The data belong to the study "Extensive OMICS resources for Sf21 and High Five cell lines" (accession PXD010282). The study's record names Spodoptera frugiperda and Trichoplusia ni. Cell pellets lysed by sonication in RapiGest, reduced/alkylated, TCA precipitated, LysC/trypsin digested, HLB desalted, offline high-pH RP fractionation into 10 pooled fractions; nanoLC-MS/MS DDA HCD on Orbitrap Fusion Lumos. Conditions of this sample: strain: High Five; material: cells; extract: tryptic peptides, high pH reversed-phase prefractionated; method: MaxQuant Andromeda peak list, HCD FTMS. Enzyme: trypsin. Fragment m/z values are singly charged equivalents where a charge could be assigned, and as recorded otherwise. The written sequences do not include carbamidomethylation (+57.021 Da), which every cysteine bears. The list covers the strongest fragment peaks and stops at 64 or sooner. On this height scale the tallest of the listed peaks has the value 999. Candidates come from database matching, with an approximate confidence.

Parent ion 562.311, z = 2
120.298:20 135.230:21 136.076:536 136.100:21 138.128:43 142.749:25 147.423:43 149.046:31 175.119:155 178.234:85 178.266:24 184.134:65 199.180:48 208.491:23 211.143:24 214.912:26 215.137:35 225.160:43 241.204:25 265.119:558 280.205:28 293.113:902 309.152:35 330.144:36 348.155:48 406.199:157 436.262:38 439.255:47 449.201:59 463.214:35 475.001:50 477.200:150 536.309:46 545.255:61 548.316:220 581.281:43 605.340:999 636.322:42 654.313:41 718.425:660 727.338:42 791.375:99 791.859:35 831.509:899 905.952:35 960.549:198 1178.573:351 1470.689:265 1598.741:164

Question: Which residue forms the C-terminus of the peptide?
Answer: Arginine (R)

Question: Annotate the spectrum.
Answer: y1 (175.12) | y4 (548.32) | y5 (605.34) | y6 (718.43) | y7 (831.51) | y8 (960.55) | b2 (293.11) | b3 (406.20) | a2 (265.12) | internal-PL (211.14) | Imm-Y (136.08)

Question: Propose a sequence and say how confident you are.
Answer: YELLGPLYR
Est. probability: 0.99